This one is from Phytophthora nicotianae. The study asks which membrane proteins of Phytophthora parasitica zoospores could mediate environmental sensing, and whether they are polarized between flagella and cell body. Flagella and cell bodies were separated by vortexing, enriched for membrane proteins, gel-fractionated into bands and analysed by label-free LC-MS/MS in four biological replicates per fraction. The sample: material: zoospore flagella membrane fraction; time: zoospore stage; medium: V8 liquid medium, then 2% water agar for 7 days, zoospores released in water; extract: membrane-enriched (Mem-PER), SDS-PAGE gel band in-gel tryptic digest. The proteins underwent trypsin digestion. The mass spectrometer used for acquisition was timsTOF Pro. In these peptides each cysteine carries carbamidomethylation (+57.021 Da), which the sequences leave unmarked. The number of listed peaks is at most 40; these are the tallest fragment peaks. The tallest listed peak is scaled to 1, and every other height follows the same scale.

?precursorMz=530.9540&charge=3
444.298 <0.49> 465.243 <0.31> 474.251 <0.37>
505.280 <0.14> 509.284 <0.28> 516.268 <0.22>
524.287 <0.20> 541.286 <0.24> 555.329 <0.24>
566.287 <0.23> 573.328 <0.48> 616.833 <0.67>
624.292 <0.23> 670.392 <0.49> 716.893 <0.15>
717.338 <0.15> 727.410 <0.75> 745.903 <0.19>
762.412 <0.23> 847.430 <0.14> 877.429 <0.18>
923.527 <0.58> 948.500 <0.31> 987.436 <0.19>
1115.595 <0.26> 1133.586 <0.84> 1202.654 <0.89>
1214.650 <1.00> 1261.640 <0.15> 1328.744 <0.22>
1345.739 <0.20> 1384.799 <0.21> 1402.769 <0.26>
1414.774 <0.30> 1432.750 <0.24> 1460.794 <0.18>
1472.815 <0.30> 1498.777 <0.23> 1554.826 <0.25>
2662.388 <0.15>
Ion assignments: no assignments
Candidates, best first: no confident match
Measured neutral mass: 1589.840 Da